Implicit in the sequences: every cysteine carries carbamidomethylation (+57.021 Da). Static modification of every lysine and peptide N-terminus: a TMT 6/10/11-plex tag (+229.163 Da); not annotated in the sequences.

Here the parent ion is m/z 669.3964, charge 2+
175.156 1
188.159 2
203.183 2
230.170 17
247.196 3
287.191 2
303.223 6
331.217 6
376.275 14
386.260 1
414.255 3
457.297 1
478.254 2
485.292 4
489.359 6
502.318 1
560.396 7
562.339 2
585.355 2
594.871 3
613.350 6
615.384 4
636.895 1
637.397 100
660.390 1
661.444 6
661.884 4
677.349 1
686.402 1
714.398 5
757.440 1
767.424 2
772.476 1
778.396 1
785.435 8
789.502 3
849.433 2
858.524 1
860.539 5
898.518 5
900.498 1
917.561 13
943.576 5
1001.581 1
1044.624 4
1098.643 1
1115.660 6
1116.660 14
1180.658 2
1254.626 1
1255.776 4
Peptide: TM(+15.99)AQTAIK 99%
Modifications: oxidation on M2
Elemental formula: C52[13C]8H106N12[15N]2O17S
Calculated monoisotopic mass: 1336.7790 Da
Matched intensity: 72%
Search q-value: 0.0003
Taxon: Mus musculus
Order not shown by the fragments: none
Fragment assignments:
intact tag: 230.170
a1: 303.223
b1: 331.217
y1: 376.275
b2-CH4SO: 414.255
b2: 478.254
b3-CH4SO: 485.292
y2: 489.359
y3: 560.396
b4-CH4SO: 613.350
p-CH4SO++: 637.397
p-H2O++: 660.390
y4: 661.444
b4: 677.349
b5-CH4SO: 714.398
y5-NH3: 772.476
b5: 778.396
b6-CH4SO: 785.435
y5: 789.502
b6: 849.433
y6: 860.539
b7-CH4SO: 898.518
y7-CH4SO: 943.576

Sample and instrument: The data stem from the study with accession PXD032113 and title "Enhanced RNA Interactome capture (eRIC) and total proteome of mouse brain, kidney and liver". Source organism: Mus musculus. Conditions of this sample: strain: C57BL/6J; genotype: wild type. The peptides come from proteins digested with trypsin. Mass spectrometer: Orbitrap Fusion Lumos.